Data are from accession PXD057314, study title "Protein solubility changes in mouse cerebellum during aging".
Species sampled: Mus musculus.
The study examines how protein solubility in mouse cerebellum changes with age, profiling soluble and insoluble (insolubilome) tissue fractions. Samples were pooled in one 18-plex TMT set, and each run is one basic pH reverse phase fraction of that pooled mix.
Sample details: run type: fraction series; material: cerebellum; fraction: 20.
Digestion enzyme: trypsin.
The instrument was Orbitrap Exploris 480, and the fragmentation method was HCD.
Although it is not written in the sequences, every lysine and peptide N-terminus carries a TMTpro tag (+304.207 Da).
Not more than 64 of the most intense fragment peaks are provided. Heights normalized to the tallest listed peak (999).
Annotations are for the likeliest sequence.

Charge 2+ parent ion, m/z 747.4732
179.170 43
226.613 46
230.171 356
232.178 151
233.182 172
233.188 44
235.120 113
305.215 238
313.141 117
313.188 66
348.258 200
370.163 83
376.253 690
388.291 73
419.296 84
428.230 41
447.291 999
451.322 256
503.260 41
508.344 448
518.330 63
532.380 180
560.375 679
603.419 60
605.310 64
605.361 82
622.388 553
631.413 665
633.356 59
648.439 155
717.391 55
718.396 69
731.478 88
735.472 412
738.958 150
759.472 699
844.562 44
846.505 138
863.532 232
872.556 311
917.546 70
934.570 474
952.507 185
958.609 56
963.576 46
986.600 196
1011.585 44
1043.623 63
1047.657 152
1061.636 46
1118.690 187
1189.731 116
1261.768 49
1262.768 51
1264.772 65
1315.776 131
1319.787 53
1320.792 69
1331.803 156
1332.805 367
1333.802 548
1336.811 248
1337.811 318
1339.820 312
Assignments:
mz,ion
451.322,y1
508.344,y2
622.388,y3
735.472,y4
863.532,y5
934.570,y6
1047.657,y7
1118.690,y8
376.253,b1
447.291,b2
560.375,b3
631.413,b4
759.472,b5
872.556,b6
986.600,b7
1043.623,b8
605.361,y3-NH3
846.505,y5-NH3
917.546,y6-NH3
348.258,a1
419.296,a2
532.380,a3
603.419,a4
731.478,a5
844.562,a6
958.609,a7
738.958,parent-NH3^2
313.188,int(IAQ)
305.215,whole tag
Likeliest peptide: AAIAQLNGK
How sure: 0.99
Chemical formula: C54[13C]14H118N14[15N]4O18
Share of listed intensity explained: 65%
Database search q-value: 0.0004
Protein match: RNA-binding protein 14 (Rbm14, Q8C2Q3)